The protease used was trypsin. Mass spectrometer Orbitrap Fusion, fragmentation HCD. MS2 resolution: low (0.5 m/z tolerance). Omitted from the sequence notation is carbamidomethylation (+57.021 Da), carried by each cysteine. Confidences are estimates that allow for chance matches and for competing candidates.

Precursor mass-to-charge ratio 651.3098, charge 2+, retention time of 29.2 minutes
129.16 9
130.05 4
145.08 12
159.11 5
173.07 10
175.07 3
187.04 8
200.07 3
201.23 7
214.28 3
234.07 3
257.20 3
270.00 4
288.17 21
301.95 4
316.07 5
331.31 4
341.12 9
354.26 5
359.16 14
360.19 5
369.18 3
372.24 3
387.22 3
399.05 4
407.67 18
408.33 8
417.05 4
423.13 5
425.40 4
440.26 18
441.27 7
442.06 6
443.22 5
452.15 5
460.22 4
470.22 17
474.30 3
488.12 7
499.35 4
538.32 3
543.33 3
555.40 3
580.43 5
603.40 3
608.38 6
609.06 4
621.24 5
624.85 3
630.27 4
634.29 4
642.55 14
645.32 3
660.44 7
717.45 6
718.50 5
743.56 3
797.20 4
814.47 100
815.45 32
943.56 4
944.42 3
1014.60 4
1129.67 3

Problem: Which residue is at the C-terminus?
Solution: The residue is alanine (A).

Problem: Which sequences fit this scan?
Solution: TADAEPGGYPPRA
Estimated probability: 99%

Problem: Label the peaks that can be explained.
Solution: y4 = 440.26 | y5 = 603.40 | y6 = 660.44 | y7 = 717.45 | y8 = 814.47 | y8++ = 407.67 | y9 = 943.56 | y10 = 1014.60 | y11 = 1129.67 | b2 = 173.07 | b3 = 288.17 | b4 = 359.16 | b4-H2O = 341.12 | b5-H2O = 470.22 | a2 = 145.08 | a5 = 460.22 | precursor-H2O++ = 642.55 | b4 isotope = 360.19 | y4 isotope = 441.27 | y8 isotope = 815.45

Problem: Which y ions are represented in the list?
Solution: y4, y5, y6, y7, y8, y9, y10 and y11.